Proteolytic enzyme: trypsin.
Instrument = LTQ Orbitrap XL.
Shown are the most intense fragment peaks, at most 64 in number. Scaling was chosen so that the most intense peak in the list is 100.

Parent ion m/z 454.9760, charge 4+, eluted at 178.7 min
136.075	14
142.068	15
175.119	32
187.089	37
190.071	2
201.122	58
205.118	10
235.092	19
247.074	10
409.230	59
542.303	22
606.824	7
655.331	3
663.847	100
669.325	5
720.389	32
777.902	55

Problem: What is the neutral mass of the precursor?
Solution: The expression (m/z − 1.00728) × 4 evaluates to 1815.875 Da.

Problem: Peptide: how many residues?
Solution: The peptide has 14 residues.

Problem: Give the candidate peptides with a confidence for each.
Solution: MMDINEIREYLPHR (very high, 99%)

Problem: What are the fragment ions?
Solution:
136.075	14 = Imm-Y
142.068	15 = ?
175.119	32 = y1
187.089	37 = ?
190.071	2 = ?
201.122	58 = ?
205.118	10 = y3++
235.092	19 = a2
247.074	10 = internal MD
409.230	59 = y3
542.303	22 = y8++
606.824	7 = y9++
655.331	3 = y10-NH3++
663.847	100 = y10++
669.325	5 = ?
720.389	32 = y11++
777.902	55 = y12++

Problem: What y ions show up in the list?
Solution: y1, y3, y8, y9, y10, y11 and y12.

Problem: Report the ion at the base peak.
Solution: That peak, m/z 663.847, is y10++: the last 10 residues (NEIREYLPHR), charge 2+.

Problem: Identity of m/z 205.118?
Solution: Identity of m/z 205.118: y3++ - the last 3 residues (PHR), charge 2+.